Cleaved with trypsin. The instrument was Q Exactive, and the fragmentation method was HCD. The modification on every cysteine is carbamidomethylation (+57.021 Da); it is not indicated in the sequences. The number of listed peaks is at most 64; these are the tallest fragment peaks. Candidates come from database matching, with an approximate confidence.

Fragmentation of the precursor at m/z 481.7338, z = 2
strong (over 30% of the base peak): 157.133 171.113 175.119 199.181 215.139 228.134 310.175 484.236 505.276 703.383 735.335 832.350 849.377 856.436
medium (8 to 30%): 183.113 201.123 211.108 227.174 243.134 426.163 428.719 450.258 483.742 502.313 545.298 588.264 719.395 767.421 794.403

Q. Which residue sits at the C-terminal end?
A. Lysine (K).

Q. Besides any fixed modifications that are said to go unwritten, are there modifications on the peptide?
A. Modifications to report: none.

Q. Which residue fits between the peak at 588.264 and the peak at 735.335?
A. Observed difference: 147.071. Matching residue: phenylalanine (F). Residue mass: 147.068.

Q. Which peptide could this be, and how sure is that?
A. INFYDYK
Estimated confidence: almost certain

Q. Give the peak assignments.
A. {"y2": 310.175, "y4": 588.264, "y5": 735.335, "y6": 849.377, "b2": 228.134, "y6-NH3": 832.350, "b2-NH3": 211.108, "int FYD": 426.163}

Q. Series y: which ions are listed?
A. y2, y4, y5 and y6.

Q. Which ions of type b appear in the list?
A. b2.

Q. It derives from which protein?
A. Uncharacterized protein (aq_644, O66885), residues 199 to 205.

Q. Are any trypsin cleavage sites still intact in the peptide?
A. None present.